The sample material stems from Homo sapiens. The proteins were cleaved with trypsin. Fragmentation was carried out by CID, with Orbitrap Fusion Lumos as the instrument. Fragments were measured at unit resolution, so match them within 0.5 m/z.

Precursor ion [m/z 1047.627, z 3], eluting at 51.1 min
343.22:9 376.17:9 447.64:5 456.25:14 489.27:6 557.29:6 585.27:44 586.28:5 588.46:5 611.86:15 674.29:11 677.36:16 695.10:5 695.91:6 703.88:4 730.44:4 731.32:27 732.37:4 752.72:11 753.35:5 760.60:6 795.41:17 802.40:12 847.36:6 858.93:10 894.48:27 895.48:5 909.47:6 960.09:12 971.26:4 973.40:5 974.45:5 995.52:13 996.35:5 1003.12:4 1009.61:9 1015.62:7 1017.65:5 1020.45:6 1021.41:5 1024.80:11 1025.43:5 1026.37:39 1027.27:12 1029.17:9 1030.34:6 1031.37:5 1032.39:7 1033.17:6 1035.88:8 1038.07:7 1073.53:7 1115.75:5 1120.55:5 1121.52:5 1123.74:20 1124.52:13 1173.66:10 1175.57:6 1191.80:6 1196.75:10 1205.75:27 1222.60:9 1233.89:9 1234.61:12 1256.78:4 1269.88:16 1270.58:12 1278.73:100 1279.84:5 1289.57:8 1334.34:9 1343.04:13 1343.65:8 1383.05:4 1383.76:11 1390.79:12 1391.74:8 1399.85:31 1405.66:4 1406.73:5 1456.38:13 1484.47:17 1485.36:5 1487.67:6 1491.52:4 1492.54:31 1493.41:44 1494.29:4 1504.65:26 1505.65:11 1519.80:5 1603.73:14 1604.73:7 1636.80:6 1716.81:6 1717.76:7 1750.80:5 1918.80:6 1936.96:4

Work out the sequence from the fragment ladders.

Given a precursor m/z of 1047.627 and a charge of 3+, the neutral mass equals 3139.859 Da.

From the C-terminus, the y series, with water plus one proton (19.018) as its origin:
y1 376.17: +357.15 = K(+229.16)
y? 674.29: +298.12 = unidentified residues
y? 731.32: +57.03 = G
y? 1175.57: +444.25 = a gap that may be K(+229.16) + S (this step gives no order)
y? 1289.57: +114.00 = N
y? 1390.79: +101.22 = T
y? 1504.65: +113.86 = N
y? 1603.73: +99.08 = V
y? 1716.81: +113.08 = L/I
From: last y ion; to: whole peptide (MH+); difference: 1424.06 = unidentified residues

b ladder (N-terminus first), start = proton (1.007):
b1 343.22: +342.21 = L/I with the terminal +229.16
b2 456.25: +113.03 = L/I
b3 585.27: +129.02 = E
b5 795.41: +210.14 = a gap that may be L/I + P (this step gives no order)
b6 894.48: +99.07 = V
b7 995.52: +101.04 = T
b8 1123.74: +128.22 = Q
b9 1222.60: +98.86 = V
b? 1636.80: +414.20 = a gap that may be G + K(+229.16) (this step gives no order)

Given the precursor mass, the b ion at 1222.60 and the y ion at 1716.81 break bonds that are 202.46 apart: a gap that may be A + M, or D + S, or T + T (this step gives no order)

These singly charged ions give only part of the sequence: [TMT6plex]-LLE<210.14>VTQV<202.46>LVNTN<444.25>G<298.12>K[TMT6plex]. Leu and Ile weigh the same, so both are written L.

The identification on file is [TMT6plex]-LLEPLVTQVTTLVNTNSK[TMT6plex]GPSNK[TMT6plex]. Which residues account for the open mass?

210.14 = PL (calculated 210.137)
202.46 = TT (calculated 202.095)
444.25 = SK[TMT6plex] (calculated 444.290)
298.12 = PSN (calculated 298.128)
Peptide mass: 3139.842 Da (calculated).

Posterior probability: 0.99
Fragment assignments:
  343.22 b1
  376.17 y1
  456.25 b2
  557.29 a3
  585.27 b3
  586.28 b3 isotope
  588.46 y7^2+
  611.86 b9^2+
  674.29 y4
  695.91 y9^2+
  703.88 b11-18^2+
  731.32 y5
  732.37 y5 isotope
  795.41 b5
  802.40 y11^2+
  858.93 y12^2+
  894.48 b6
  895.48 b6 isotope
  909.47 y13^2+
  960.09 y14^2+
  974.45 b16-18^2+
  995.52 b7
  996.35 b7 isotope
  1009.61 y15^2+
  1073.53 y16^2+
  1123.74 b8
  1173.66 y18^2+
  1175.57 y7
  1196.75 b18-18^2+
  1205.75 b18^2+
  1222.60 b9
  1234.61 b19^2+
  1269.88 y20-18^2+
  1278.73 y20^2+
  1289.57 y8
  1334.34 y21-18^2+
  1343.04 y21^2+
  1383.76 b22^2+
  1390.79 y9
  1391.74 y9 isotope
  1399.85 y22^2+
  1406.73 b11-18
  1504.65 y10
  1505.65 y10 isotope
  1519.80 b12-18
  1603.73 y11
  1604.73 y11 isotope
  1636.80 b13
  1716.81 y12
  1717.76 y12 isotope